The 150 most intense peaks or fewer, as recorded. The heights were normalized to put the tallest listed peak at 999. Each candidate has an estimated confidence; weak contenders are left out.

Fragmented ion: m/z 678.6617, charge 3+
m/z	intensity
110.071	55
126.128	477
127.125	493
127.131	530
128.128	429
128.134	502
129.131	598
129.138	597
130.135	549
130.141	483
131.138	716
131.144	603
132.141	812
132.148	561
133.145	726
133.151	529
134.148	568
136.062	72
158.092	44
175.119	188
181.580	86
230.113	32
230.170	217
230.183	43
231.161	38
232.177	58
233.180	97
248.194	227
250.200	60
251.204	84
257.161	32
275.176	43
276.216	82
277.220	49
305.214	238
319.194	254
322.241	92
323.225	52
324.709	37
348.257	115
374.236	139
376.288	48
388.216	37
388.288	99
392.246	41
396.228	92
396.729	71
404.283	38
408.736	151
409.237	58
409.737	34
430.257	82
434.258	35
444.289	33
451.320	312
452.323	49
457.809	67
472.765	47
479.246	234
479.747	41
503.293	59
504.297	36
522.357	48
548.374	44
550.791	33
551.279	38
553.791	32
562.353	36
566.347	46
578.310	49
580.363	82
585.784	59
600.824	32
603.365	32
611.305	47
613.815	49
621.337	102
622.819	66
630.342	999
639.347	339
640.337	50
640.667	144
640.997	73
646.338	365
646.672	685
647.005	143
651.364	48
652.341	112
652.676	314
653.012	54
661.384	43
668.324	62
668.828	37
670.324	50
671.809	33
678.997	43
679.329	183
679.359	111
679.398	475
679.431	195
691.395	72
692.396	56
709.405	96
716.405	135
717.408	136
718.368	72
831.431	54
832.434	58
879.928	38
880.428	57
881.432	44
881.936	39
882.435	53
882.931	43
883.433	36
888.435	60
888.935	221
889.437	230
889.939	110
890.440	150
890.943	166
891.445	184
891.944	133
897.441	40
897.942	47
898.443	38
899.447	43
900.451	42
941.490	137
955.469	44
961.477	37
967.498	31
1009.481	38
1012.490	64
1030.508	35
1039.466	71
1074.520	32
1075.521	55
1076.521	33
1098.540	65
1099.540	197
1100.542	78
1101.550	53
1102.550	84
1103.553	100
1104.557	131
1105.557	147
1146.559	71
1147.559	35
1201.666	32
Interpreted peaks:
| m/z | ion |
|---|---|
| 126.128 | reporter ion |
| 127.125 | reporter ion |
| 127.131 | reporter ion |
| 128.128 | reporter ion |
| 128.134 | reporter ion |
| 129.131 | reporter ion |
| 129.138 | reporter ion |
| 130.135 | reporter ion |
| 130.141 | reporter ion |
| 131.138 | reporter ion |
| 131.144 | reporter ion |
| 132.141 | reporter ion |
| 132.148 | reporter ion |
| 133.145 | reporter ion |
| 133.151 | reporter ion |
| 134.148 | reporter ion |
| 158.092 | y1-17 |
| 175.119 | y1 |
| 231.161 | b1^2 |
| 257.161 | y2-17 |
| 305.214 | whole tag |
| 396.228 | b4-98^2 |
| 396.729 | b4-98^2 isotope |
| 503.293 | y4 |
| 504.297 | y4 isotope |
| 716.405 | y6 |
| 831.431 | y7 |
Proposed sequence: (tmtpro)-RFNS(ph)ANEDNVTQVR - good
Modified residues: a TMTpro tag on the N-terminus and phosphorylation on S4; Precursor mass error: -1.0 ppm; Bond coverage: 5 of 13; From protein: Catalase (Cat, P24270); Stretches of unproven order: F2-E7, N9-V10, T11-V13

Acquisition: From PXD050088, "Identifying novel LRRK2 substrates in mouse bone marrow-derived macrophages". Derived from Mus musculus. Sample conditions: material: bone marrow-derived macrophages. The protein sample was treated with trypsin for digestion. The instrument was Orbitrap Eclipse, and the fragmentation method was HCD.